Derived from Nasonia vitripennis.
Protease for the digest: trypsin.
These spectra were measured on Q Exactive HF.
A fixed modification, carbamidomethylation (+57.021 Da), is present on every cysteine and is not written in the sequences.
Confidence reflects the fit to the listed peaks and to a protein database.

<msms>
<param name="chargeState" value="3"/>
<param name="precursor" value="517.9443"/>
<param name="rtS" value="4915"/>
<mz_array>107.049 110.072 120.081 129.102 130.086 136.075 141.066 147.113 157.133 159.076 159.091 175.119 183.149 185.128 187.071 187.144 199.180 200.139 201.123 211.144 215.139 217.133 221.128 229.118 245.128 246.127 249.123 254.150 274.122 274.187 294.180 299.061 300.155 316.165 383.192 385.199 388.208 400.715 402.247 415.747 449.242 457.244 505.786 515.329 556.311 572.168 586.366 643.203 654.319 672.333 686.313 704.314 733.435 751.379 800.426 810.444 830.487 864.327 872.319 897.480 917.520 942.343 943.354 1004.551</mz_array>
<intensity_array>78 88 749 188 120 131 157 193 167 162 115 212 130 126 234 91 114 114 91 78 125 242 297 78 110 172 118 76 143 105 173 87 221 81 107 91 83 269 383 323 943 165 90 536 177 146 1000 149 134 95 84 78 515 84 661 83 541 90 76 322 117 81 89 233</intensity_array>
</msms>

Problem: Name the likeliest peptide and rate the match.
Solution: ADLTFSSPFALQVR (confidence 0.99)

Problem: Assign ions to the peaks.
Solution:
* 120.081 = imm F
* 157.133 = int. AL-CO
* 159.076 = a2
* 175.119 = y1
* 185.128 = int. AL
* 187.071 = b2
* 187.144 = int. LT-CO
* 201.123 = int. DL-CO
* 215.139 = int. LT
* 217.133 = int. PF-CO
* 221.128 = int. TF-CO
* 229.118 = int. DL
* 245.128 = int. PF
* 249.123 = int. TF
* 274.187 = y2
* 300.155 = b3
* 316.165 = int. PFA
* 383.192 = b4-H2O
* 402.247 = y3
* 415.747 = y7²⁺
* 449.242 = int. LTFS
* 515.329 = y4
* 586.366 = y5
* 733.435 = y6
* 830.487 = y7
* 917.520 = y8
* 1004.551 = y9

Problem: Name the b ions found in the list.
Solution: b2 and b3.